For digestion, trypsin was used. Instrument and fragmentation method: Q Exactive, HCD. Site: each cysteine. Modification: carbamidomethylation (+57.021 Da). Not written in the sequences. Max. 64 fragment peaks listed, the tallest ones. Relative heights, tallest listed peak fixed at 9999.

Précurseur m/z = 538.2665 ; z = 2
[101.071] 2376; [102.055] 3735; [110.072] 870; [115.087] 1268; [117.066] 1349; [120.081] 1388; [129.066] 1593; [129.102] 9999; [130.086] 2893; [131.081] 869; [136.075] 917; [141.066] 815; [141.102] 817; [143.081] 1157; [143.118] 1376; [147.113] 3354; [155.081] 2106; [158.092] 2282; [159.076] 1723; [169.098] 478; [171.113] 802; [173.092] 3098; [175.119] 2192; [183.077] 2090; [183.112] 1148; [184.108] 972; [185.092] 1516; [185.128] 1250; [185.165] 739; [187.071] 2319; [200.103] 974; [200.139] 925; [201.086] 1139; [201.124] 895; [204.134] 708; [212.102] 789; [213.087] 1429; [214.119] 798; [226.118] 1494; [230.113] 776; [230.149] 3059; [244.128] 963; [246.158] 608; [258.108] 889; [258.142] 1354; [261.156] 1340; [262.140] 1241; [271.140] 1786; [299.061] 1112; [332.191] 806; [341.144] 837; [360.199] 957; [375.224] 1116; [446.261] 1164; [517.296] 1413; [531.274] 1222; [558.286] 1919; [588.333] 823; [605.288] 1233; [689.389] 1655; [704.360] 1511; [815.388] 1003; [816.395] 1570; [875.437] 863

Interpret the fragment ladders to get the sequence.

Precursor (2+) at m/z 538.2665: neutral mass 1074.518 Da.

Stepping through the y ions from the C-terminus, beginning from water plus a proton (19.018):
y1 147.113: +128.095 = K
y2 262.140: +115.027 = D
y3 375.224: +113.084 = L/I
y4 446.261: +71.037 = A
y5 517.296: +71.035 = A
y6 588.333: +71.037 = A
y7 689.389: +101.056 = T
y9 875.437: +186.048 = a gap (could be A + D, or E + G, in either order)
Intact peptide (MH+) less the final y ion: 200.09 = a gap (could be A + E, in either order)

The b ions, taken from the N-terminus, build up from a proton (1.007):
b2 201.086: +200.079 = a gap (could be A + E, in either order)
b3 258.108: +57.022 = G

b 258.108 plus y 689.389 differs from the neutral mass plus two protons by 129.04 = E

Partial sequence: {200.079}GETAAALDK. L stands for leucine or isoleucine, which have the same mass.

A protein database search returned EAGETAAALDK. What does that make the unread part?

200.079: EA, 200.080 by calculation
Total: 1074.519 Da calculated, 1074.518 Da from the precursor.

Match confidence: 99%
Peaks accounted for:
a(1): 102.055
y(1)-H2O: 129.102
y(1)-NH3: 130.086
y(1): 147.113
a(2): 173.092
b(2)-H2O: 183.077
b(2): 201.086
internal-AAA: 214.119
a(3): 230.113
y(2)-H2O: 244.128
b(3): 258.108
y(2): 262.140
y(3): 375.224
y(4): 446.261
y(5): 517.296
y(6): 588.333
y(7): 689.389
y(9): 875.437